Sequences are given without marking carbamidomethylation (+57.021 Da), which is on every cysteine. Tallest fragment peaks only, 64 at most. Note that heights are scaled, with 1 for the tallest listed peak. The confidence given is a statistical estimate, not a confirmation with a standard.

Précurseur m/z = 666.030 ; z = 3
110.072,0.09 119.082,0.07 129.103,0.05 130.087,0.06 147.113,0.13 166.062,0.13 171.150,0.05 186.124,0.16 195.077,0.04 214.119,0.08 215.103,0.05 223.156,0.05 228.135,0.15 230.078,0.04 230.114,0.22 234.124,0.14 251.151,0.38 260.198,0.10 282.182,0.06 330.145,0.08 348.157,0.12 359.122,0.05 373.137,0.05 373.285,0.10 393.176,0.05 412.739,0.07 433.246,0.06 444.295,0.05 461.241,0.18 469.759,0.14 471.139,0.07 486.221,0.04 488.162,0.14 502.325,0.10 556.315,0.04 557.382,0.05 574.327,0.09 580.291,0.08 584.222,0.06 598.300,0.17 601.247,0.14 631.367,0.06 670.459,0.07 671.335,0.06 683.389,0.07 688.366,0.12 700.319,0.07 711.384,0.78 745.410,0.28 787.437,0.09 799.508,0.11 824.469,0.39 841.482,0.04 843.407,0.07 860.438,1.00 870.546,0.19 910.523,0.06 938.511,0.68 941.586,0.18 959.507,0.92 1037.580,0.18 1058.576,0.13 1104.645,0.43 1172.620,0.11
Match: IHPSYLLNVVDNEELIK 0.99
PTMs: none; Elemental formula: C91H146N22O28; Theoretical neutral mass: 1995.0677 Da; Matched intensity: 75%; Species: Homo sapiens; Neutral mass: 1995.068 Da; Order not shown by the fragments: I1-H2, P3-Y5
What each peak is: {"860.438": "y7", "959.507": "y8", "711.384": "b6", "938.511": "b8", "824.469": "b7", "251.151": "b2", "745.410": "y6", "1037.580": "b9", "461.241": "internal PSYL", "598.300": "b5", "186.124": "internal NV-CO", "228.135": "internal LN", "488.162": "internal DNEE", "469.759": "b8++", "1058.576": "y9", "147.113": "y1", "348.157": "internal PSY", "688.366": "internal PSYLLN", "1172.620": "y10", "260.198": "y2", "502.325": "y4", "373.285": "y3", "574.327": "internal PSYLL", "110.072": "imm(H)", "214.119": "internal NV", "580.291": "b5-H2O", "330.145": "internal PSY-H2O", "412.739": "b7++", "683.389": "a6", "843.407": "y7-NH3", "631.367": "y5", "910.523": "a8", "130.087": "y1-NH3", "359.122": "internal DNE", "373.137": "internal NEE", "223.156": "a2", "129.103": "y1-H2O", "215.103": "internal VD", "230.078": "internal DN", "486.221": "internal NEEL"}

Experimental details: The sample material stems from Homo sapiens. Precursor fragmentation: HCD.